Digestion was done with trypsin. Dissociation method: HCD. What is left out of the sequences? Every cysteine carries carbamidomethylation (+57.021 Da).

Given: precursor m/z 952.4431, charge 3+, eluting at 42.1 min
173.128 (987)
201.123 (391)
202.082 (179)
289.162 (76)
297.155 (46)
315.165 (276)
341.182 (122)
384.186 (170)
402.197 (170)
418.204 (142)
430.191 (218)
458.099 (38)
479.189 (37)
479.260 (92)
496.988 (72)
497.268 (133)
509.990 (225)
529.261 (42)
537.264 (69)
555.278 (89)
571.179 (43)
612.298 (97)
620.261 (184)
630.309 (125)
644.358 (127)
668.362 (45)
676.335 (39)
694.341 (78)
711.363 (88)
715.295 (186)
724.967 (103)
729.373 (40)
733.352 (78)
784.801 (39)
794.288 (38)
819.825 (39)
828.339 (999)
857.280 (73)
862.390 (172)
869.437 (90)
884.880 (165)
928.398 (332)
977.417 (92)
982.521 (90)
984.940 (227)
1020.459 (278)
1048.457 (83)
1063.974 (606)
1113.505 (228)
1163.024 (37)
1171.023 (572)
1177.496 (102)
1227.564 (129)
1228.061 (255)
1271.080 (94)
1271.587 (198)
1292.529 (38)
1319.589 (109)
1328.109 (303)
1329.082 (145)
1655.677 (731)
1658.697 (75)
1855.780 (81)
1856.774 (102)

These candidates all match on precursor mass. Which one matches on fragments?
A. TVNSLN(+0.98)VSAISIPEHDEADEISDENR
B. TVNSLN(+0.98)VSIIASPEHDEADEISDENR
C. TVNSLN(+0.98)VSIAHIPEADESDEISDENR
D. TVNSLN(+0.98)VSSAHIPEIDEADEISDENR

The answer is TVNSLN(+0.98)VSAISIPEHDEADEISDENR, option A.

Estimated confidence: 99%
Peak identities: 173.128 a2 | 201.123 b2 | 202.082 internal-NS | 289.162 y2 | 297.155 b3-H2O | 315.165 b3 | 384.186 b4-H2O | 402.197 b4 | 418.204 y3 | 430.191 internal-NSLN(+0.98) | 479.189 internal-PEHD | 497.268 b5-H2O | 612.298 b6-H2O | 620.261 y5 | 630.309 b6 | 711.363 b7-H2O | 715.295 y12(2+) | 729.373 b7 | 733.352 y6 | 819.825 y14-NH3(2+) | 828.339 y14(2+) | 862.390 y7 | 869.437 b9-H2O | 884.880 y15(2+) | 928.398 y16(2+) | 977.417 y8 | 982.521 b10-H2O | 984.940 y17(2+) | 1020.459 y18(2+) | 1048.457 y9 | 1063.974 y19(2+) | 1113.505 y20(2+) | 1171.023 y21(2+) | 1177.496 y10 | 1227.564 y22(2+) | 1228.061 y22(2+) iso1 | 1271.080 y23(2+) | 1271.587 y23(2+) iso1 | 1292.529 y11 | 1319.589 y24-NH3(2+) | 1328.109 y24(2+) | 1655.677 y14 | 1855.780 y16 | 1856.774 y16 iso1